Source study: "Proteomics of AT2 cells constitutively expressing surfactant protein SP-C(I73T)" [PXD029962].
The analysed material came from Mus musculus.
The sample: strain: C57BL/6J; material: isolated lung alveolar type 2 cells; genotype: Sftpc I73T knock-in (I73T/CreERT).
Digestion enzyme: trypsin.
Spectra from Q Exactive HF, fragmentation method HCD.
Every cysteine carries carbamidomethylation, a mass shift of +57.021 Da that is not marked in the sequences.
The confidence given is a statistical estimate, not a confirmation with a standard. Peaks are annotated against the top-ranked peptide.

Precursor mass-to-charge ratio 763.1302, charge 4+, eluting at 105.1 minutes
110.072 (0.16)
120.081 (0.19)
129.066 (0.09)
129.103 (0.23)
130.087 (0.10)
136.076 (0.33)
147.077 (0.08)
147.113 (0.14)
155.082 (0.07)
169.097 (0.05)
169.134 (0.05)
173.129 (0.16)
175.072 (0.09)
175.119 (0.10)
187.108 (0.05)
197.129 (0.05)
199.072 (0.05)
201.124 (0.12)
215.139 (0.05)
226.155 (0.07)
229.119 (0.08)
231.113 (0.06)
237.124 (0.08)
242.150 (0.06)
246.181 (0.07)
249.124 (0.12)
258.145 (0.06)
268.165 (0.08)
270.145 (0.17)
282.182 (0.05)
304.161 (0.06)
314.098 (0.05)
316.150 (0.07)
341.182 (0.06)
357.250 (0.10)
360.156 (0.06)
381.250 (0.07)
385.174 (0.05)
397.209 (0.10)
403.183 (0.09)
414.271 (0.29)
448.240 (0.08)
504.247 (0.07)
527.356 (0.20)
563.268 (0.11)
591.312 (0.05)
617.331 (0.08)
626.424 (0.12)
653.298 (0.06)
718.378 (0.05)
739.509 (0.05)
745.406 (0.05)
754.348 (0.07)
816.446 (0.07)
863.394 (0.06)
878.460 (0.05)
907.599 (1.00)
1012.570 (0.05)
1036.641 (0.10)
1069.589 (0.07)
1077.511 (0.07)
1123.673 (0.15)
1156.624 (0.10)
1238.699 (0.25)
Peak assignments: 136.076 is Y immonium, 129.103 is y1-H2O, 120.081 is F immonium, 110.072 is H immonium, 147.113 is y1, 249.124 is a2, 397.209 is int. PVAE, 1156.624 is y11, 130.087 is y1-NH3, 268.165 is int. PVA, 617.331 is int. PKDYL, 246.181 is y2, 1069.589 is y10, 816.446 is y7, 504.247 is int. PKDY, 360.156 is b3-H2O, 341.182 is int. PKD, 863.394 is b7-H2O, 718.378 is int. PKDYLT, 745.406 is y6, 1012.570 is y9
Matches:
  EFTPKDYLTTYYSFHSGPVAEQEIVK (90%)
Modifications: none
Molecular formula: C142H205N31O44
Calculated mass: 3048.4757 Da
Precursor error: +5.2 ppm
Intensity explained: 32%
Backbone bonds with an ion: 7 of 25
Protein match: Indolethylamine N-methyltransferase (Inmt, P40936)
Organism: Mus musculus
Precursor neutral mass: 3048.492 Da